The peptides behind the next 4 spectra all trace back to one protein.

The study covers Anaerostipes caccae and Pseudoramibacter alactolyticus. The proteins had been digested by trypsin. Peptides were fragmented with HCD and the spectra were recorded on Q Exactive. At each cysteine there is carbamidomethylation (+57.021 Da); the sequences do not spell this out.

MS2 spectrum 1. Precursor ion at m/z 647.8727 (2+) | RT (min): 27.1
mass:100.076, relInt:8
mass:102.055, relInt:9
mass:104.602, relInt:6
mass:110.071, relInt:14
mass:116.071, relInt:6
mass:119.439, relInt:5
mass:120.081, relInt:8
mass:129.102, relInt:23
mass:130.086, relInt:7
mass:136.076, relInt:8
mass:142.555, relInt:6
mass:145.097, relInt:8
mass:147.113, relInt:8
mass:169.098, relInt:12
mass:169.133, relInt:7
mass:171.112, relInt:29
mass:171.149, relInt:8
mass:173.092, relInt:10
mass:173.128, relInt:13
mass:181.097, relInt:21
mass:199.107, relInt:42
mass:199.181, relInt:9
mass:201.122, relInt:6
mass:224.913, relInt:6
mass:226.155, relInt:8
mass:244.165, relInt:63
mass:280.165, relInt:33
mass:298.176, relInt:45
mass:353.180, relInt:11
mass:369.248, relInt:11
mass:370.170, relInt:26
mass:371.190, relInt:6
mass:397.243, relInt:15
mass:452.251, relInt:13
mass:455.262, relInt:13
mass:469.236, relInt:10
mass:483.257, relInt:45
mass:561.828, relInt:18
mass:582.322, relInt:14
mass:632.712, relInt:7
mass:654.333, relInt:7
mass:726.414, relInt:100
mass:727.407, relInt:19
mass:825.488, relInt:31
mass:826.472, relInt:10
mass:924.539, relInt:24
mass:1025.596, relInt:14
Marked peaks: [(147.113, "y1"), (244.165, "y2"), (726.414, "y7"), (825.488, "y8"), (924.539, "y9"), (1025.596, "y10"), (561.828, "y11^2"), (173.092, "b2"), (371.190, "b4"), (129.102, "y1-H2O"), (130.086, "y1-NH3"), (226.155, "y2-H2O"), (353.180, "b4-H2O"), (452.251, "b5-H2O"), (145.097, "a2"), (280.165, "internal PTV-H2O"), (298.176, "internal PTV"), (370.170, "internal PSNA"), (397.243, "internal PTVV"), (483.257, "internal PSNAI")]
Candidate: ATPTVVPSNAIPK (0.99)

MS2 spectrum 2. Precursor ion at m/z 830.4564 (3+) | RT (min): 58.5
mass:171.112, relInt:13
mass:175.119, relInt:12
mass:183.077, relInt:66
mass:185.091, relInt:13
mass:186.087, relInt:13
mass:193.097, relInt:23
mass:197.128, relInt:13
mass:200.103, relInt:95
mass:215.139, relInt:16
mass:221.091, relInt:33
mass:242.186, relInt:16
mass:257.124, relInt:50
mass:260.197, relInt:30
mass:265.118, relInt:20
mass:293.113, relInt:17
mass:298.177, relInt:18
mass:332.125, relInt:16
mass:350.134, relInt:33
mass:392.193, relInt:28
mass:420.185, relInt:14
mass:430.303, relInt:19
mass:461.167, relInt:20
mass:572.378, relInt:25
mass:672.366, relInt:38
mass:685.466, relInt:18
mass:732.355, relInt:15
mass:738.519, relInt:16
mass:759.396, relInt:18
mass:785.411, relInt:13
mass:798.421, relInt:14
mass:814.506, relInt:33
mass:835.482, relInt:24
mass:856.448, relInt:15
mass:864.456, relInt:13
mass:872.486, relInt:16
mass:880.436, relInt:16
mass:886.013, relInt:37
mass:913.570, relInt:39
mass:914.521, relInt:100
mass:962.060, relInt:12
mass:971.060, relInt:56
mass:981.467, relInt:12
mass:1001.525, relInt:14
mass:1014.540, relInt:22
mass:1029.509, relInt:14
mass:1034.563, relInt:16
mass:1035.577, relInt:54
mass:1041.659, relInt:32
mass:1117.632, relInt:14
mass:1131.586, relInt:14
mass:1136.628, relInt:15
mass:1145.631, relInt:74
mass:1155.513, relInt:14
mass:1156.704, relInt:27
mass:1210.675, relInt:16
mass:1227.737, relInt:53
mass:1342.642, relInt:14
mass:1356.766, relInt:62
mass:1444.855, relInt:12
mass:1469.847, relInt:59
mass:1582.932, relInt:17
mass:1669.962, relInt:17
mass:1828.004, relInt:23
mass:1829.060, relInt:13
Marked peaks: [(260.197, "y2"), (430.303, "y4"), (572.378, "y6"), (685.466, "y7"), (814.506, "y8"), (913.570, "y9"), (1041.659, "y10"), (1156.704, "y11"), (1227.737, "y12"), (1356.766, "y13"), (1469.847, "y14"), (1582.932, "y15"), (1669.962, "y16"), (835.482, "y16^2"), (886.013, "y17^2"), (914.521, "y18^2"), (971.060, "y19^2"), (1035.577, "y20^2"), (1145.631, "y22^2"), (200.103, "b2"), (257.124, "b3"), (420.185, "b4"), (242.186, "y2-H2O"), (962.060, "y19-H2O^2"), (1136.628, "y22-H2O^2"), (183.077, "b2-NH3"), (392.193, "a4"), (171.112, "internal IG"), (186.087, "internal QG"), (193.097, "internal GY-CO"), (221.091, "internal GY"), (265.118, "internal YE-CO"), (293.113, "internal YE"), (332.125, "internal GYE-H2O"), (350.134, "internal GYE")]
Candidate: AQGYEIGTSLLEADKVELAAGLLK (0.99)

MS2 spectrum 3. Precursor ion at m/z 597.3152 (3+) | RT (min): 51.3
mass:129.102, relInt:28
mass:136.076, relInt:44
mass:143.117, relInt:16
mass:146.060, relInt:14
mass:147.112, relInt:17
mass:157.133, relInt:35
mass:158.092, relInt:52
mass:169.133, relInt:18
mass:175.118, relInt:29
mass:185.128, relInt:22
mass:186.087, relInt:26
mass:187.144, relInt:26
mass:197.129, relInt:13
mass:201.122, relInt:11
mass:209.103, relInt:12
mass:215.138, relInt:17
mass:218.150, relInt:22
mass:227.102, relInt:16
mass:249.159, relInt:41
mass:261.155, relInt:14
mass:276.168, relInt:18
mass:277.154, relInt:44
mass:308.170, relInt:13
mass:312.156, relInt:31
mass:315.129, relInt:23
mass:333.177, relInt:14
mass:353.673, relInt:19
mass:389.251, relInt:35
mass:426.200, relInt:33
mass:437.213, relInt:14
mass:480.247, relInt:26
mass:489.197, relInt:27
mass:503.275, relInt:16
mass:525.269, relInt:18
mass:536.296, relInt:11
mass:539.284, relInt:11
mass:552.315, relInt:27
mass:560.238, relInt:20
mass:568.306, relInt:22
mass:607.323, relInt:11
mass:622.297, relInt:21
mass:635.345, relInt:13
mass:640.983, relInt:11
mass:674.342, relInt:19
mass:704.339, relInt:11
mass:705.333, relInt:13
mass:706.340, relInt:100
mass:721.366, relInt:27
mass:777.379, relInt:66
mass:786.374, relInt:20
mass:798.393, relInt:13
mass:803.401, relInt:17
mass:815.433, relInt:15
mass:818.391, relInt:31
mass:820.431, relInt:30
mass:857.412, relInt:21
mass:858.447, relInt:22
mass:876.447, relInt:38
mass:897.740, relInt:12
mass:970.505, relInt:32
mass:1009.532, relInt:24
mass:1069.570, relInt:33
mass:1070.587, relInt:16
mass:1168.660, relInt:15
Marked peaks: [(147.112, "y1"), (218.150, "y2"), (333.177, "y3"), (480.247, "y4"), (706.340, "y6"), (353.673, "y6^2"), (777.379, "y7"), (876.447, "y8"), (277.154, "b2"), (815.433, "b7"), (129.102, "y1-H2O"), (201.122, "y2-NH3"), (858.447, "y8-H2O"), (798.393, "b7-NH3"), (249.159, "a2"), (312.156, "internal PVD"), (426.200, "internal PVDN"), (489.197, "internal PEFD"), (525.269, "internal PVDNV"), (560.238, "internal PEFDA"), (136.076, "imm Y")]
Candidate: LYLPVDNVVAPEFDAK (0.99)

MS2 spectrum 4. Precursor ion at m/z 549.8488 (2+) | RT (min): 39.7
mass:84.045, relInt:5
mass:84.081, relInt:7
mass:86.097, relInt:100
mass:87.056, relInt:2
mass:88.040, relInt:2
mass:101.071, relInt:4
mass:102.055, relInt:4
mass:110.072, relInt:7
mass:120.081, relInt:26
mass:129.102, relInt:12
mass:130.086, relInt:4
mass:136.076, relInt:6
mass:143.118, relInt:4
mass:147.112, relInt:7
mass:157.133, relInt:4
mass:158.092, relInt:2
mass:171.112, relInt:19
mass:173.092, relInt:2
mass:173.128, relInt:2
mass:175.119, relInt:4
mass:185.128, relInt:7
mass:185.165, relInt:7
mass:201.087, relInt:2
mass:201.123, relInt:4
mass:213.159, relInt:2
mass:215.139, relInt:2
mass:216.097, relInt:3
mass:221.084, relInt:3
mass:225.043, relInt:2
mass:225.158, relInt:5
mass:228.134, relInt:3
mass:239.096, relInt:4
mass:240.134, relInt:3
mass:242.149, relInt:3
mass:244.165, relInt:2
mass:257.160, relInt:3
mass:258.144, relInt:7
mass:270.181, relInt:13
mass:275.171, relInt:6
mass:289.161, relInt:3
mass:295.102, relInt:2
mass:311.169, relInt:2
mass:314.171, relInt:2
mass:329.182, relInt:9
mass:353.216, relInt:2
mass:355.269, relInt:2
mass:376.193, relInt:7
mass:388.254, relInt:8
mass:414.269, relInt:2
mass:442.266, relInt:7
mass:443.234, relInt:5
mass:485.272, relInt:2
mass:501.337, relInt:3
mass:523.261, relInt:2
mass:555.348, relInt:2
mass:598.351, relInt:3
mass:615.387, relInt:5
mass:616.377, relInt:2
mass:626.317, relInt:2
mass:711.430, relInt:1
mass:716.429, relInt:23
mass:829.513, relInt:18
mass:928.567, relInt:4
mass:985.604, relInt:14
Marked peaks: [(147.112, "y1"), (275.171, "y2"), (388.254, "y3"), (501.337, "y4"), (615.387, "y5"), (716.429, "y6"), (829.513, "y7"), (985.604, "y9"), (171.112, "b2"), (270.181, "b3"), (598.351, "b6"), (711.430, "b7"), (129.102, "y1-H2O"), (130.086, "y1-NH3"), (257.160, "y2-H2O"), (258.144, "y2-NH3"), (143.118, "a2"), (185.165, "internal VI-CO"), (213.159, "internal VI"), (215.139, "internal IT"), (216.097, "internal TN"), (228.134, "internal NL"), (242.149, "internal LQ"), (311.169, "internal ITN-H2O"), (329.182, "internal ITN"), (442.266, "internal ITNL"), (84.045, "imm Q-NH3"), (84.081, "imm K-NH3"), (86.097, "imm L/I"), (87.056, "imm N"), (101.071, "imm Q")]
Candidate: IGVITNLLQK (0.99)

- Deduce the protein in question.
  Phosphoglycerate kinase (pgk, E6MEK8, Pseudoramibacter alactolyticus).

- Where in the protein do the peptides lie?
  IGVITNLLQK (204-213), AQGYEIGTSLLEADKVELAAGLLK (230-253), LYLPVDNVVAPEFDAK (262-277), ATPTVVPSNAIPK (278-290).

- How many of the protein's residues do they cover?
  63 of 395 residues, which is 16%.